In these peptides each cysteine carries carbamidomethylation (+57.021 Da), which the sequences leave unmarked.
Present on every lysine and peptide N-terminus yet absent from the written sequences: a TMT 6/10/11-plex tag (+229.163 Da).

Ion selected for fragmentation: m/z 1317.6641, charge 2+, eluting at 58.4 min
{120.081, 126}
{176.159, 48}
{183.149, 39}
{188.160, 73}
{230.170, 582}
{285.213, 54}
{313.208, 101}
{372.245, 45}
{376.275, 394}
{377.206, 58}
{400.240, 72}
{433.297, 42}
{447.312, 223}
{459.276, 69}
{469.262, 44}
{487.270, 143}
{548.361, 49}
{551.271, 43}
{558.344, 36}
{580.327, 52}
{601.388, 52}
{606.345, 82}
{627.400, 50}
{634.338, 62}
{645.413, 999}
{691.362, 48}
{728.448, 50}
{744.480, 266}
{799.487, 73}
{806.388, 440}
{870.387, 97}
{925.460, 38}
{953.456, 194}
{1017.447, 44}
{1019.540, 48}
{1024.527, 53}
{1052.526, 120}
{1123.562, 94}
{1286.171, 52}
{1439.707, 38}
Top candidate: M[Oxidation]SSFGDFVALSDICDVPTAK
Confidence: secure
Chemical formula: C110[13C]8H186N24[15N]2O37S2; Calculated monoisotopic mass: 2633.3123 Da; Precursor mass error: +0.5 ppm; Explained intensity: 80%; Taxon: Mus musculus; Precursor neutral mass: 2633.314 Da; Residues whose order the peaks leave open: F4-D6, V8-I13, C14-D15
Ion assignments:
{120.081, 126} [immonium F]
{176.159, 48} [?]
{183.149, 39} [?]
{188.160, 73} [?]
{230.170, 582} [whole tag]
{285.213, 54} [?]
{313.208, 101} [?]
{372.245, 45} [?]
{376.275, 394} [y1]
{377.206, 58} [b1]
{400.240, 72} [b2-CH4SO]
{433.297, 42} [?]
{447.312, 223} [y2]
{459.276, 69} [?]
{469.262, 44} [?]
{487.270, 143} [b3-CH4SO]
{548.361, 49} [y3]
{551.271, 43} [b3]
{558.344, 36} [?]
{580.327, 52} [?]
{601.388, 52} [?]
{606.345, 82} [?]
{627.400, 50} [y4-H2O]
{634.338, 62} [b4-CH4SO]
{645.413, 999} [y4]
{691.362, 48} [b5-CH4SO]
{728.448, 50} [?]
{744.480, 266} [y5]
{799.487, 73} [?]
{806.388, 440} [b6-CH4SO]
{870.387, 97} [b6]
{925.460, 38} [?]
{953.456, 194} [b7-CH4SO]
{1017.447, 44} [b7]
{1019.540, 48} [y7]
{1024.527, 53} [?]
{1052.526, 120} [b8-CH4SO]
{1123.562, 94} [b9-CH4SO]
{1286.171, 52} [?]
{1439.707, 38} [?]

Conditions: Organism of origin: Mus musculus. Conditions of this sample: strain: C57BL/6 background; material: tibialis anterior muscle; health: mixed: healthy and Duchenne muscular dystrophy models; time: 16 weeks of age; multiplexed genotypes: wild type, mdx, mdx52 (3 mice each); fraction: IEF fraction 13. The peptides result from digestion with trypsin. Tandem mass spectra were obtained on Q Exactive by means of HCD fragmentation.